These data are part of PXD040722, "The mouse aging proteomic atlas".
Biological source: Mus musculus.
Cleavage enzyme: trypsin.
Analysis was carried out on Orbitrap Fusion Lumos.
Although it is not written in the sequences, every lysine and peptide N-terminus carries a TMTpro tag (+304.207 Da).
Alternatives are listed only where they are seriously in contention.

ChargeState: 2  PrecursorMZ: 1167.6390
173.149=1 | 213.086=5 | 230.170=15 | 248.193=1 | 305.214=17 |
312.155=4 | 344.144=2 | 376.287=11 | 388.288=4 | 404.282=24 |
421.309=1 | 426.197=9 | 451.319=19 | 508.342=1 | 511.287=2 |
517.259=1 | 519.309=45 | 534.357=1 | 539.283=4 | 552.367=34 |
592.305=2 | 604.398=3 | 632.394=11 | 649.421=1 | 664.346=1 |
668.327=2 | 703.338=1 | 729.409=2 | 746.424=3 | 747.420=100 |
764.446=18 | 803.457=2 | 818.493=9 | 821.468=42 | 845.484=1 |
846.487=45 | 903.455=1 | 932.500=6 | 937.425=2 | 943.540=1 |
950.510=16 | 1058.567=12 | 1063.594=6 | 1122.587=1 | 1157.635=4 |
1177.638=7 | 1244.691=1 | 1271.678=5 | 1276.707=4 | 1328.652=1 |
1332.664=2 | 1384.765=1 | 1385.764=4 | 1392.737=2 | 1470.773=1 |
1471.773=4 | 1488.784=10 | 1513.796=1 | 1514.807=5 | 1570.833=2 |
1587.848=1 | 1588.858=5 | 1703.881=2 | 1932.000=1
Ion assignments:
PD internal: 213.09
tag ion: 305.21
DVP internal: 312.16
DID internal: 344.14
a1: 376.29
b1: 404.28
PDVN internal: 426.20
y1: 451.32
b2: 519.31
y2-H2O: 534.36
PDVNI internal: 539.28
y2: 552.37
a3: 604.40
b3: 632.39
PDVNIE internal: 668.33
b4-H2O: 729.41
b4: 747.42
y4: 764.45
y5-H2O: 803.46
a5: 818.49
y5: 821.47
b5: 846.49
y6-H2O: 932.50
b6: 943.54
y6: 950.51
b7: 1058.57
y7: 1063.59
b8: 1157.64
y8: 1177.64
b9: 1271.68
y9: 1276.71
b10: 1384.77
y11-H2O: 1470.77
y11: 1488.78
b11: 1513.80
b12: 1570.83
y12: 1587.85
Assignment: VDIDVPDVNIEGPDTK
Posterior probability: 0.99
Calculated monoisotopic mass: 2333.2612 Da
Matched intensity: 88%
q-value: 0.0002
Protein: AHNAK nucleoprotein (Ahnak, E9Q616)
Taxon: Mus musculus